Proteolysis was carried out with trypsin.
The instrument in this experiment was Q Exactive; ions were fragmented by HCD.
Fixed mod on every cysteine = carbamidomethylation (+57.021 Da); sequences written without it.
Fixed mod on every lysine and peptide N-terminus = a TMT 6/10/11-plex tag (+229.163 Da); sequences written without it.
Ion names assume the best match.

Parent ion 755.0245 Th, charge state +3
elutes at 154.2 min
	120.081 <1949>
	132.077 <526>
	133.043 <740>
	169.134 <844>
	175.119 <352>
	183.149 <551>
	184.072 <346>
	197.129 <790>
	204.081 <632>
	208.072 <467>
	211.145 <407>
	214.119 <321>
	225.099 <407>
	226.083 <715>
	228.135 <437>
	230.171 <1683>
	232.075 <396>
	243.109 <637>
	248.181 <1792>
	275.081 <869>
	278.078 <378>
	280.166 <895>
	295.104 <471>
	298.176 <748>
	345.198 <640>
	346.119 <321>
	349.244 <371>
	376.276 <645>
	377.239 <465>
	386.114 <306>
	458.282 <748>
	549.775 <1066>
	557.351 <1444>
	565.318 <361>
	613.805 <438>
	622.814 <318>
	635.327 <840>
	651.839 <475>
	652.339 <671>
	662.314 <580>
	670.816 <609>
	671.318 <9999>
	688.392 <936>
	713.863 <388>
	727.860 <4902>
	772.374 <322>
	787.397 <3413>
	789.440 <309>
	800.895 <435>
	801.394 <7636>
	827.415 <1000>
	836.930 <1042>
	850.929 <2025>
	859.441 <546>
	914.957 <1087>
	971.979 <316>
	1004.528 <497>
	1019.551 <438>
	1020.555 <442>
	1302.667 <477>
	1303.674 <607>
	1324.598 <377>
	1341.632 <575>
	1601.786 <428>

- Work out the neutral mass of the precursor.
  2262.052 Da [(m/z − 1.00728) × 3].

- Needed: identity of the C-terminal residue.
  The residue is alanine (A).

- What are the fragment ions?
  671.32 -> b9++ | 801.39 -> b11++ | 727.86 -> b10++ | 850.93 -> b12++ | 120.08 -> imm F | 230.17 -> tag ion | 914.96 -> b13++ | 549.78 -> b7++ | 827.42 -> b5 | 275.08 -> int NC | 133.04 -> imm C(cam) | 243.11 -> int QN | 204.08 -> int CA-CO | 662.31 -> b9-H2O++ | 1341.63 -> b9 | 377.24 -> b1 | 613.81 -> b8++ | 228.14 -> int VQ | 1601.79 -> b11 | 232.08 -> int CA | 1324.60 -> b9-NH3 | 349.24 -> a1 | 565.32 -> b3 | 346.12 -> int NCA | 971.98 -> b14++

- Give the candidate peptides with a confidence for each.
  FSTFDRDQDLFVQNCAA (99%)

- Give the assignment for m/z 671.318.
  The m/z 671.318 peak is b9++, meaning the first 9 residues (FSTFDRDQD), charge 2+.